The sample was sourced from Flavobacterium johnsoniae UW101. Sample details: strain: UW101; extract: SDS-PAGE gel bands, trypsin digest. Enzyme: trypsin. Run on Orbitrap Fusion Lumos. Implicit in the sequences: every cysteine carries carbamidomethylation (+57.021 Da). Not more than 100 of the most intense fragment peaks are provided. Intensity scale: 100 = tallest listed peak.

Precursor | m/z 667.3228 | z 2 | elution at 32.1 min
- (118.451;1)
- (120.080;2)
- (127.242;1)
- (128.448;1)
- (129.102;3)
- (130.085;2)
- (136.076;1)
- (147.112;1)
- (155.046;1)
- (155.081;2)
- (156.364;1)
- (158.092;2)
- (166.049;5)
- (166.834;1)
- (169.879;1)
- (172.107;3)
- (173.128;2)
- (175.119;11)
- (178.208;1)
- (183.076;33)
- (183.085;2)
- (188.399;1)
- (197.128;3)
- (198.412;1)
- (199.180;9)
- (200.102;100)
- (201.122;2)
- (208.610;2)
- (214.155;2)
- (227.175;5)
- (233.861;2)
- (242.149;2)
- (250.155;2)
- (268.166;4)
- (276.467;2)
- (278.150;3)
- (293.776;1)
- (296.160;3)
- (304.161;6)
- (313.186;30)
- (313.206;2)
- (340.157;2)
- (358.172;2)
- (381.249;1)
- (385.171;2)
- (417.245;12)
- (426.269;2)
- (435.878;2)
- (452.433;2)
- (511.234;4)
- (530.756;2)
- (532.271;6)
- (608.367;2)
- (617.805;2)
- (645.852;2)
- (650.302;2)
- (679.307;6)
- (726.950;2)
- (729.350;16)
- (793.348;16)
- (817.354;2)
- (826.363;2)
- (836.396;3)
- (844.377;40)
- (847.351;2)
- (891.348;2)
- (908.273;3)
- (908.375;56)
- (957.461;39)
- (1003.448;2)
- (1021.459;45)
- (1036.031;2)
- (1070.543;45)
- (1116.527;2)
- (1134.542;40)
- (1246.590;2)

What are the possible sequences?
AQLLDNM[Oxidation]DLER (prob. 99%)

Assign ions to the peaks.
200.102 b2
908.375 y7
1070.543 y9-CH4SO
1021.459 y8
844.377 y7-CH4SO
1134.542 y9
957.461 y8-CH4SO
183.076 b2-NH3
313.186 b3
793.348 y6
729.350 y6-CH4SO
417.245 y3
175.119 y1
199.180 internal-LL-CO
532.271 y4
679.307 y5
304.161 y2
227.175 internal-LL
511.234 y8^2+
296.160 b3-NH3
172.107 a2
1003.448 y8-H2O
891.348 y7-NH3
214.155 internal-QL-CO
426.269 b4
1116.527 y9-H2O
158.092 y1-NH3
242.149 internal-QL
340.157 y5^2+

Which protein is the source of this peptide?
Elongation factor 4 (lepA, A5FLU8), residues 38 to 48.

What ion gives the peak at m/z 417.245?
Ion: y3. m/z: 417.245. Corresponds to the last 3 residues (LER), charge 1+.

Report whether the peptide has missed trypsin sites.
No.